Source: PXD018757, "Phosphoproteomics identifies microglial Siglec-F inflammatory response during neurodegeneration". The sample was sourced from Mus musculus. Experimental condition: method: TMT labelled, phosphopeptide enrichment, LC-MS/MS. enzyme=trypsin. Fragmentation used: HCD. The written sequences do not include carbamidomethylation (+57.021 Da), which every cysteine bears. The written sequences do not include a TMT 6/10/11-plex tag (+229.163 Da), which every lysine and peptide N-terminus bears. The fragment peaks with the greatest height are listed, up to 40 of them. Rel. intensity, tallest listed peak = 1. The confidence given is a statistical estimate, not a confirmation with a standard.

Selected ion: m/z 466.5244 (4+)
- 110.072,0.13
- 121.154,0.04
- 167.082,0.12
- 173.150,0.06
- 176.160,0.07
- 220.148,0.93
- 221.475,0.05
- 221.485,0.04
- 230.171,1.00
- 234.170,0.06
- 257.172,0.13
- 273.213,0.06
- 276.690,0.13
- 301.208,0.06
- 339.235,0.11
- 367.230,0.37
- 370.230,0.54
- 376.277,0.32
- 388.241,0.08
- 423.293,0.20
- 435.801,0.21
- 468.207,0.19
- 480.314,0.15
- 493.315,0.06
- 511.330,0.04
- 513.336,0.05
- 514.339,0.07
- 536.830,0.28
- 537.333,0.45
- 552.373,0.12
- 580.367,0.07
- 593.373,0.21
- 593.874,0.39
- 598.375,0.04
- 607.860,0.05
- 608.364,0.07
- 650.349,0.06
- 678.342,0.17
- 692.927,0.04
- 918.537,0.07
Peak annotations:
  376.277 y1
  513.336 y2
  257.172 y2^2
  435.801 y3^2
  493.315 y4^2
  536.830 y5^2
  593.373 y6^2
  301.208 b1
  468.207 b2
  678.342 b4
  370.230 b2-H3PO4
  580.367 b4-H3PO4
  273.213 a1
  650.349 a4
  110.072 imm(H)
  230.171 tag ion
Match: AS[Phospho]PLLSDKHK, 0.99
Formula: C72[13C]12H143N17[15N]3O24P
Calculated monoisotopic mass: 1862.0635 Da
Mass error: +2.7 ppm
Bonds covered: 8 of 9
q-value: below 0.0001
Source protein: Dedicator of cytokinesis protein 4 (Dock4, P59764)
Residues: 1708-1717
Neutral mass: 1862.068 Da